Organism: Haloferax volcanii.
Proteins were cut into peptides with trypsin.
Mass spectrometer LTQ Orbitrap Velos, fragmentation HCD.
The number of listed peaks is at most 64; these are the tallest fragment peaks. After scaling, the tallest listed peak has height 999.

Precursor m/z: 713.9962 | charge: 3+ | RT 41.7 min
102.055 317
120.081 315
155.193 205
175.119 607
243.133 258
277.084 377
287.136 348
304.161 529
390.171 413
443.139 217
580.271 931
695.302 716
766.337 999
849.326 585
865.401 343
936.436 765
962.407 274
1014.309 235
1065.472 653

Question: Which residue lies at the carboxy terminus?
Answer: Arginine (R)

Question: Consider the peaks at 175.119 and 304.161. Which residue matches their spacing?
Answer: The gap is 129.042, which matches glutamate (E), residue mass 129.043.

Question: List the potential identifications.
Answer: M[Oxidation]ELTQDDLLEAVADFEER, 0.99

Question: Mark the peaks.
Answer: 175.119 = y1, 304.161 = y2, 580.271 = y4, 695.302 = y5, 766.337 = y6, 865.401 = y7, 936.436 = y8, 1065.472 = y9, 277.084 = b2, 390.171 = b3, 849.326 = b7, 962.407 = b8, 287.136 = y2-NH3, 243.133 = internal-EL, 102.055 = imm(E), 120.081 = imm(F)

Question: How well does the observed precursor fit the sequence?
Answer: Calculated m/z: 713.9965; error: -0.5 ppm.

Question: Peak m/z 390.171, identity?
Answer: The ion observed at m/z 390.171 is b3. It represents the first 3 residues (MEL), charge 1+.